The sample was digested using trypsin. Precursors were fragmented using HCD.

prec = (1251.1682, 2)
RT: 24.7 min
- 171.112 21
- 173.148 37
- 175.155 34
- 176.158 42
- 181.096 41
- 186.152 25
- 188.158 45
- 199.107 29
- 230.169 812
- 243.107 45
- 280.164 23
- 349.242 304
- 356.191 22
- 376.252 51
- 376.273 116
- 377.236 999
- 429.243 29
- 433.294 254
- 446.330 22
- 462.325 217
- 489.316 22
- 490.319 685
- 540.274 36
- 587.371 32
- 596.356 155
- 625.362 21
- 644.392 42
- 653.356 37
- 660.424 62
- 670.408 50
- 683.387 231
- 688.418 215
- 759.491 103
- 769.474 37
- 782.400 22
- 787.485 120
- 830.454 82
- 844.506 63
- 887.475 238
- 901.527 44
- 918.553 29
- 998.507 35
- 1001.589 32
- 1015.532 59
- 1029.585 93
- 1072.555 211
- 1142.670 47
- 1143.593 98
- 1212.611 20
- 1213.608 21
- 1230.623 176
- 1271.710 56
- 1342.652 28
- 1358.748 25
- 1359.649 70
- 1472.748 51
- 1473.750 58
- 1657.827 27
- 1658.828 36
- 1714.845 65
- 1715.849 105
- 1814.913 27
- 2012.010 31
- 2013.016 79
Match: (+229.16)-FLPTVGGQLESAGQGFSYGK(+229.16)
Reliability: 0.99
Modifications: a TMT 6/10/11-plex tag on the N-terminus and a TMT 6/10/11-plex tag on K20
Monoisotopic mass: 2500.3368 Da
Mass error: -6.0 ppm
Bonds covered: 19 of 19
Residues the ladder does not order: none
Ion assignments: 376.273 = y(1); 433.294 = y(2); 596.356 = y(3); 683.387 = y(4); 830.454 = y(5); 887.475 = y(6); 1015.532 = y(7); 1072.555 = y(8); 1143.593 = y(9); 1230.623 = y(10); 1472.748 = y(12); 1657.827 = y(14); 1714.845 = y(15); 2012.010 = y(18); 377.236 = b(1); 490.319 = b(2); 587.371 = b(3); 688.418 = b(4); 787.485 = b(5); 844.506 = b(6); 901.527 = b(7); 1029.585 = b(8); 1142.670 = b(9); 1271.710 = b(10); 1358.748 = b(11); 998.507 = y(7)-NH3; 1212.611 = y(10)-H2O; 670.408 = b(4)-H2O; 769.474 = b(5)-H2O; 349.242 = a(1); 462.325 = a(2); 660.424 = a(4); 759.491 = a(5); 1001.589 = a(8); 171.112 = int PT-CO; 181.096 = int PT-H2O; 199.107 = int PT; 243.107 = int GGQ; 356.191 = int GGQL; 540.274 = int PTVGGQ; 230.169 = whole tag; 1213.608 = y(10)-H2O M+1; 1473.750 = y(12) M+1; 1658.828 = y(14) M+1; 1715.849 = y(15) M+1